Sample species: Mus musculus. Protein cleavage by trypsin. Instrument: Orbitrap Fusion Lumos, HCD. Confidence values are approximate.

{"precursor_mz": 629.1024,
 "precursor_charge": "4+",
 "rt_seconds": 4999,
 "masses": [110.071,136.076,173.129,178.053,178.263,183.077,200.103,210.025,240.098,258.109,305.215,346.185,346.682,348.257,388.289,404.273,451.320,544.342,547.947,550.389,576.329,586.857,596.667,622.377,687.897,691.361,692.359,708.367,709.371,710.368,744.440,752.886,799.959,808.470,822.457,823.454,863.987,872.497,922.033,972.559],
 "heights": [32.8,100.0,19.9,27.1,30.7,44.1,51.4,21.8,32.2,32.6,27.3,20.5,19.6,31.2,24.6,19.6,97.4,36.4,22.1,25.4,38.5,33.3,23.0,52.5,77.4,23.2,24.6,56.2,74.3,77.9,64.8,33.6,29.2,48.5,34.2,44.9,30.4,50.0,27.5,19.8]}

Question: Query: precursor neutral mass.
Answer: Computed: 2512.380 Da. Method: (m/z − 1.00728) × 4.

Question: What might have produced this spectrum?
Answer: AQQEITVQQLMAHLDSIRK[TMTpro]
Estimated probability: 0.99

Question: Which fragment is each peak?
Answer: imm(H) (110.071); b2-NH3 (183.077); b2 (200.103); int QE-H2O (240.098); int QE (258.109); tag ion (305.215); y4 2+ (404.273); y1 (451.320); y7 2+ (586.857); y8 2+ (622.377); y9 2+ (687.897); y10 2+ (744.440); y11-NH3 2+ (799.959); y11 2+ (808.470); y12-NH3 2+ (863.987); y12 2+ (872.497); y13 2+ (922.033); y14 2+ (972.559)

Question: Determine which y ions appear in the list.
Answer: y1, y4, y7, y8, y9, y10, y11, y12, y13 and y14.

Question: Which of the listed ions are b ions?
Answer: b2.

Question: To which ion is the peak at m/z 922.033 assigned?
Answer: Identity of m/z 922.033: y13 2+ - the last 13 residues (VQQLMAHLDSIRK), charge 2+.